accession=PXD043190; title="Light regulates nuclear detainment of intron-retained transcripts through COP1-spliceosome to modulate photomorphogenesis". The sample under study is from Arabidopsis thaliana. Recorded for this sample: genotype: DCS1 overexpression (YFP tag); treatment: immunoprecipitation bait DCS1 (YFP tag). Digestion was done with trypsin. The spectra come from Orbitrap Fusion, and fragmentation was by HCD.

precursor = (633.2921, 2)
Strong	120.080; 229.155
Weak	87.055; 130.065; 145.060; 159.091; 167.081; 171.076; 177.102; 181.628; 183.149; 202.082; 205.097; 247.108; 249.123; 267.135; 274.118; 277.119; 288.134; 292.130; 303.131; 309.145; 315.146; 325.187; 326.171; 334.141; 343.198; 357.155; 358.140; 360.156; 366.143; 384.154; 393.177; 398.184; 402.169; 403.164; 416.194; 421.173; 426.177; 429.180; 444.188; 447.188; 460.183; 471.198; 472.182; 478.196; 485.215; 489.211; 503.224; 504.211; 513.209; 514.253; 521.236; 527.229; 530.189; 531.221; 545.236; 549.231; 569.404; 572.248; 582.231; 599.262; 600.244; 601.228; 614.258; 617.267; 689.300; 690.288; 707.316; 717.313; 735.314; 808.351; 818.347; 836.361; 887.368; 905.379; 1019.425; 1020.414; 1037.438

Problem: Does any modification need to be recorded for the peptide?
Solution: Negative.

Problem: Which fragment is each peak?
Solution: 229.155 -> y2; 343.198 -> y3; 145.060 -> b2; 292.130 -> b3; 421.173 -> b4; 478.196 -> b5; 549.231 -> b6; 735.314 -> b7; 836.361 -> b8; 1037.438 -> b10; 325.187 -> y3-H2O; 326.171 -> y3-NH3; 514.253 -> y5-NH3; 274.118 -> b3-H2O; 403.164 -> b4-H2O; 460.183 -> b5-H2O; 531.221 -> b6-H2O; 818.347 -> b8-H2O; 905.379 -> b9-H2O; 1019.425 -> b10-H2O; 1020.414 -> b10-NH3; 393.177 -> a4; 521.236 -> a6; 707.316 -> a7; 177.102 -> int. GF-CO; 202.082 -> int. SN; 205.097 -> int. GF; 249.123 -> int. FE-CO; 277.119 -> int. FE; 288.134 -> int. WT; 303.131 -> int. TSN; 315.146 -> int. GAW; 334.141 -> int. GFE; 416.194 -> int. GAWT; 444.188 -> int. EGAW; 489.211 -> int. WTSN; 87.055 -> immonium N; 120.080 -> immonium F; 159.091 -> immonium W

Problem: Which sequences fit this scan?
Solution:
1) SGFEGAWTSNPL (0.99)

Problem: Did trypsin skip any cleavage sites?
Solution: None were missed.

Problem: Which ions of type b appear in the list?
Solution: b2, b3, b4, b5, b6, b7, b8 and b10.